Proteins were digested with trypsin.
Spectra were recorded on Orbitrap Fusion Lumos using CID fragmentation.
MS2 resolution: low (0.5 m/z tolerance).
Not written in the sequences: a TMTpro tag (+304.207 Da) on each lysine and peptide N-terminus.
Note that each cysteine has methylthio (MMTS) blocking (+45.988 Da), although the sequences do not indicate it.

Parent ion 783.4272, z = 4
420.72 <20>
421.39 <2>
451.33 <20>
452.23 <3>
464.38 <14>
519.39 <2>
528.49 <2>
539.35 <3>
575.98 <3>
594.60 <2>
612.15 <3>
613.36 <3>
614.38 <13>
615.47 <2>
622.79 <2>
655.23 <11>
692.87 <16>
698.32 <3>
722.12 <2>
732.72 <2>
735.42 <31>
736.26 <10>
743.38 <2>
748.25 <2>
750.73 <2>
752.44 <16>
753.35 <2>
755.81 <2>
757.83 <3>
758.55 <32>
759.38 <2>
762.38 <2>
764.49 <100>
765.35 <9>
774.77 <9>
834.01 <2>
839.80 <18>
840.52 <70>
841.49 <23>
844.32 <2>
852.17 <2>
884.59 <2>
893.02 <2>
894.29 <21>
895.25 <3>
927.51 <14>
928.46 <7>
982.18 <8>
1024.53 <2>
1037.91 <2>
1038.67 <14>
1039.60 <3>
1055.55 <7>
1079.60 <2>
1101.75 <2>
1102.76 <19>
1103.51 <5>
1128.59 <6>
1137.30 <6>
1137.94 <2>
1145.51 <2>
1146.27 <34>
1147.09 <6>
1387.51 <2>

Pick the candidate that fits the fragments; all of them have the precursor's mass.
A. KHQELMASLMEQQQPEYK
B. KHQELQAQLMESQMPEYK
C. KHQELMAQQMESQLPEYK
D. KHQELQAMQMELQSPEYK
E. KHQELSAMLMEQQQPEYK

Answer: D

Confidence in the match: 99%
Fragment annotation: {"451.33": "y1", "614.38": "y2", "743.38": "y3", "840.52": "y4", "420.72": "y4 2+", "927.51": "y5", "464.38": "y5 2+", "1055.55": "y6", "852.17": "b9 2+", "982.18": "b11 2+", "655.23": "b11 3+", "1038.67": "b12 2+", "692.87": "b12 3+", "1102.76": "b13 2+", "735.42": "b13 3+", "1146.27": "b14 2+", "764.49": "b14 3+", "839.80": "b16 3+", "894.29": "b17 3+", "452.23": "y1 iso1", "615.47": "y2 iso1", "841.49": "y4 iso1", "928.46": "y5 iso1"}